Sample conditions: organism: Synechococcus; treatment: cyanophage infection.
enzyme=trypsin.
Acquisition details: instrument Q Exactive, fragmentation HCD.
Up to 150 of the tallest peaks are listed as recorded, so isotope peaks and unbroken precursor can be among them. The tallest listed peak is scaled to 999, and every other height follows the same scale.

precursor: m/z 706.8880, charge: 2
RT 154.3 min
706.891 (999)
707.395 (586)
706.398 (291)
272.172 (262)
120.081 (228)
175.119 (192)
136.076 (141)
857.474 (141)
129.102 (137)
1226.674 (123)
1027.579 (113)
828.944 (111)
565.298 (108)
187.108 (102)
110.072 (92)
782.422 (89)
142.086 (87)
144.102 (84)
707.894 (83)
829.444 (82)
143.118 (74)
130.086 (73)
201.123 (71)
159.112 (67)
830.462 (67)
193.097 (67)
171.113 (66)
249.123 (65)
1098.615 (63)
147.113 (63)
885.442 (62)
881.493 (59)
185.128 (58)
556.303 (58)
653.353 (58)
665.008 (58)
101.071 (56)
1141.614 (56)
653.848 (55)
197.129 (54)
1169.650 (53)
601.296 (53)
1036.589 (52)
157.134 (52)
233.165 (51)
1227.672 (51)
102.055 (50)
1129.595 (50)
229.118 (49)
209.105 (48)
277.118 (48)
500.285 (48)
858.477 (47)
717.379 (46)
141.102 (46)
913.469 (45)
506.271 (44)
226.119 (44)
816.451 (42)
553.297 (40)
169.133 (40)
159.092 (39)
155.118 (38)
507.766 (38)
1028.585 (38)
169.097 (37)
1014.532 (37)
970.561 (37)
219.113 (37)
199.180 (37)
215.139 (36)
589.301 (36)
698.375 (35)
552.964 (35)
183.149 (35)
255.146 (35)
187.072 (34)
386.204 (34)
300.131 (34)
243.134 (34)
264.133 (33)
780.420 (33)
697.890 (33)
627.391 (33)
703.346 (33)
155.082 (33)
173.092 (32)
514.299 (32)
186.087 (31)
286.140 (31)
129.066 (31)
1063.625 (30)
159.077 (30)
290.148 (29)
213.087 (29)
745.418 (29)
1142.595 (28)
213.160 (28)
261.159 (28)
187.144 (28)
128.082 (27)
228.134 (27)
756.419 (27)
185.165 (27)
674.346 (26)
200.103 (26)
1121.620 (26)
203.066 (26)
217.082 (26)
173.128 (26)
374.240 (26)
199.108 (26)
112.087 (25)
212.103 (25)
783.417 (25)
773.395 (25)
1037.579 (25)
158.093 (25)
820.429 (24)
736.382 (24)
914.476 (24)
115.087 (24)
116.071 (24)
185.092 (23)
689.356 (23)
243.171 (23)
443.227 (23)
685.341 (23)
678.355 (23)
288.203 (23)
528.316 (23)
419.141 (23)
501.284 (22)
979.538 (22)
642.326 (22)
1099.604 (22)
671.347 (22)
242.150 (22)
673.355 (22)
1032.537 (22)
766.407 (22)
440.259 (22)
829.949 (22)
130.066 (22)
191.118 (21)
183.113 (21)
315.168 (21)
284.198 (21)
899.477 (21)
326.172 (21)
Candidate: K(cm)GAAGITELLEPR - 75%
Measured neutral mass: 1411.761 Da
Labelled peaks: 175.12 (y1) | 272.17 (y2) | 514.30 (y4) | 756.42 (y6) | 857.47 (y7) | 970.56 (y8) | 1027.58 (y9) | 1098.62 (y10) | 1169.65 (y11) | 1226.67 (y12) | 315.17 (b3) | 386.20 (b4) | 443.23 (b5) | 899.48 (b9) | 1141.61 (b11) | 158.09 (y1-NH3) | 255.15 (y2-NH3) | 226.12 (b2-H2O) | 159.11 (a1) | 697.89 (p-H2O(2+)) | 698.38 (p-NH3(2+)) | 706.89 (p(2+)) | 200.10 (internal-GAA) | 242.15 (internal-AGI) | 102.06 (imm(E)) | 112.09 (imm(R-NH3)) | 707.40 (p(2+) M+1) | 707.89 (p(2+) M+2) | 858.48 (y7 M+1) | 1028.59 (y9 M+1) | 1099.60 (y10 M+1) | 1227.67 (y12 M+1)